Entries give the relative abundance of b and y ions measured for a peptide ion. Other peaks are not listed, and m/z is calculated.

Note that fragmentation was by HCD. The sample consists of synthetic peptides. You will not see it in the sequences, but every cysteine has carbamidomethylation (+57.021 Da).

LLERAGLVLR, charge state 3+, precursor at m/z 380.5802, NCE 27
(175.119 50) <y1>
(227.175 20) <b2>
(288.203 30) <y2>
(387.271 40) <y3>
(392.761 80) <y7(2+)>
(457.283 810) <y8(2+)>
(513.825 1000) <y9(2+)>
(557.377 20) <y5>
(628.414 30) <y6>
(640.378 20) <b6>

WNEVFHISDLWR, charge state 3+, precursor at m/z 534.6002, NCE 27
(175.119 56) <y1>
(301.130 79) <b2>
(361.198 45) <y2>
(407.188 34) <b6(2+)>
(430.172 22) <b3>
(463.746 303) <y7(2+)>
(474.282 146) <y3>
(537.280 405) <y8(2+)>
(586.814 326) <y9(2+)>
(589.309 90) <y4>
(651.336 573) <y10(2+)>
(676.341 618) <y5>
(708.357 1000) <y11(2+)>
(714.341 11) <b11(2+)>
(789.425 360) <y6>
(813.368 34) <b6>
(926.484 146) <y7>
(1073.553 101) <y8>
(1172.621 11) <y9>

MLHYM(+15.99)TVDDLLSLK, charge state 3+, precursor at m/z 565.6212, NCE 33
(147.113 160) <y1>
(245.132 50) <b2>
(260.197 130) <y2>
(273.131 30) <b4(2+)>
(346.648 80) <b5(2+)>
(347.229 390) <y3>
(382.191 210) <b3>
(397.172 110) <b6(2+)>
(460.313 290) <y4>
(545.254 120) <b4>
(561.733 10) <b9(2+)>
(573.397 220) <y5>
(657.336 20) <y11(2+)>
(688.424 230) <y6>
(692.289 190) <b5>
(725.866 30) <y12(2+)>
(782.408 30) <y13(2+)>
(793.337 290) <b6>
(803.451 1000) <y7>
(892.406 20) <b7>
(902.519 60) <y8>
(1003.567 30) <y9>
(1007.432 10) <b8>
(1122.459 60) <b9>
(1235.543 20) <b10>

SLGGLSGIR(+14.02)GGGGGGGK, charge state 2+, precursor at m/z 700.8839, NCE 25
(147.113 40) <y1>
(201.123 90) <b2>
(204.134 50) <y2>
(258.145 20) <b3>
(315.166 120) <b4>
(375.199 40) <y5>
(428.250 40) <b5>
(487.262 120) <y12(2+)>
(543.804 80) <y13(2+)>
(546.263 110) <y8>
(572.304 220) <b7>
(600.826 1000) <y15(2+)>
(627.831 30) <b16(2+)>
(657.368 150) <y16(2+)>
(685.388 90) <b8>
(716.380 120) <y9>
(855.505 90) <b9>
(886.485 190) <y11>
(973.517 360) <y12>
(1197.633 50) <b15>
(1200.644 190) <y15>
(1254.655 110) <b16>

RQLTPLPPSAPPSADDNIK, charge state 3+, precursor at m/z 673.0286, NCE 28
(147.113 30) <y1>
(298.679 20) <b5(2+)>
(355.221 20) <b6(2+)>
(374.240 10) <y3>
(403.748 90) <b7(2+)>
(430.211 40) <y8(2+)>
(452.274 20) <b8(2+)>
(478.738 550) <y9(2+)>
(489.267 20) <y4>
(495.790 10) <b9(2+)>
(499.299 50) <b4>
(531.309 10) <b10(2+)>
(606.299 40) <y12(2+)>
(654.825 660) <y13(2+)>
(709.436 1000) <b6>
(762.363 20) <y7>
(859.416 170) <y8>
(956.468 410) <y9>
(990.573 30) <b9>
(1027.505 30) <y10>
(1061.610 230) <b10>
(1114.537 40) <y11>
(1211.590 140) <y12>
(1308.643 20) <y13>

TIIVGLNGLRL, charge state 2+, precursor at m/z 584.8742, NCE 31
(215.139 850) <b2>
(288.203 30) <y2>
(328.223 390) <b3>
(401.287 20) <y3>
(421.266 20) <y8(2+)>
(427.292 50) <b4>
(458.309 80) <y4>
(477.808 60) <y9(2+)>
(484.313 20) <b5>
(572.352 170) <y5>
(685.436 120) <y6>
(711.440 20) <b7>
(742.457 1000) <y7>
(841.525 810) <y8>
(954.609 680) <y9>

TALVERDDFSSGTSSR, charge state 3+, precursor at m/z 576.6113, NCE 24
(173.092 290) <b2>
(286.176 120) <b3>
(297.646 20) <y6(2+)>
(341.162 20) <y7(2+)>
(349.183 30) <y3>
(385.245 30) <b4>
(450.231 40) <y4>
(450.725 30) <b8(2+)>
(507.252 190) <y5>
(524.259 30) <b9(2+)>
(567.775 50) <b10(2+)>
(594.284 200) <y6>
(607.773 30) <y11(2+)>
(672.295 280) <y12(2+)>
(681.316 140) <y7>
(721.829 530) <y13(2+)>
(778.371 1000) <y14(2+)>
(813.890 90) <y15(2+)>
(828.385 20) <y8>
(900.442 80) <b8>
(1047.510 40) <b9>
(1134.543 20) <b10>

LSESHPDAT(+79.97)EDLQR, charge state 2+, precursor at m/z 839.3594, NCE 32
(175.119 250) <y1>
(303.178 80) <y2>
(416.262 610) <y3>
(417.198 80) <b4>
(531.289 160) <y4>
(554.257 980) <b5>
(562.735 100) <y9(2+)>
(631.264 180) <y10(2+)>
(660.331 360) <y5>
(674.780 120) <y11(2+)>
(739.301 90) <y12(2+)>
(766.337 240) <b7>
(782.817 100) <y13(2+)>
(837.374 100) <b8>
(912.382 110) <y7>
(1124.462 1000) <y9>
(1262.457 80) <b11>